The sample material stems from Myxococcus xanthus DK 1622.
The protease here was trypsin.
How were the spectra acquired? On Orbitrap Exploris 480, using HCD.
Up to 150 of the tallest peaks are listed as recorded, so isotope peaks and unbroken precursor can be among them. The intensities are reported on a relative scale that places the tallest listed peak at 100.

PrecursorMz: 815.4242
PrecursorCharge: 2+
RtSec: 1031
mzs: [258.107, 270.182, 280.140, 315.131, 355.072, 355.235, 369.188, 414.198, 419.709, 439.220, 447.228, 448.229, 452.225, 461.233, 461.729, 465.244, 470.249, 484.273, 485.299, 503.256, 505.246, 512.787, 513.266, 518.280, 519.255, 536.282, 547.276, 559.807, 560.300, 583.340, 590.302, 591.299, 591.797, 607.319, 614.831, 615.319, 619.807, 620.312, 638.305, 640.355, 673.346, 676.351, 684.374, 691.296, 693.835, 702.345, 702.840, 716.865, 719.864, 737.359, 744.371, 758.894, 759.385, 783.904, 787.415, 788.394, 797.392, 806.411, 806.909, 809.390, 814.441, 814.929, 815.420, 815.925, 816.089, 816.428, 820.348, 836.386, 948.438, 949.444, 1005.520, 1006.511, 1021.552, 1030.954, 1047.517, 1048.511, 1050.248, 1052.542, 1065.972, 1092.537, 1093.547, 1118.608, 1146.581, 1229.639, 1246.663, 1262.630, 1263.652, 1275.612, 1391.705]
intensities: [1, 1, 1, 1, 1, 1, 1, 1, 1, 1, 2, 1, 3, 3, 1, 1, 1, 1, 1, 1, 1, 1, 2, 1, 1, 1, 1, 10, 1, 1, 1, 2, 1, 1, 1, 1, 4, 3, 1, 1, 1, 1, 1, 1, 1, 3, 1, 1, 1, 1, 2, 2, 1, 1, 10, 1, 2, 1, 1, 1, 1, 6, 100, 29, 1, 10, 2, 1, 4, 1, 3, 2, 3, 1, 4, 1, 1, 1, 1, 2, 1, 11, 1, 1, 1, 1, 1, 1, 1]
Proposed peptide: LLQEVVKEEDSNAR
Confidence: very high
Calculated mass: 1628.8370 Da
Precursor error: -1.9 ppm
Matched intensity: 60%
Bonds covered: 9 of 13
Protein match: Response regulator (MXAN_2050, Q1DAP4)
Residues: 867-880
Precursor neutral mass: 1628.834 Da
Fragment matches: [(815.420, "precursor²⁺"), (815.925, "precursor²⁺ iso1"), (816.428, "precursor²⁺ iso2"), (948.438, "y8"), (1047.517, "y9"), (702.345, "y12²⁺"), (820.348, "y7"), (447.228, "y4"), (758.894, "y13²⁺"), (806.411, "precursor-H2O²⁺"), (1048.511, "y9 iso1"), (693.835, "y12-NH3²⁺"), (583.340, "b5"), (806.909, "precursor-H2O²⁺ iso1"), (1275.612, "y11"), (638.305, "y11²⁺"), (691.296, "y6"), (484.273, "b4"), (1146.581, "y10"), (719.864, "b13-NH3²⁺"), (448.229, "y4 iso1"), (949.444, "y8 iso1"), (355.235, "b3")]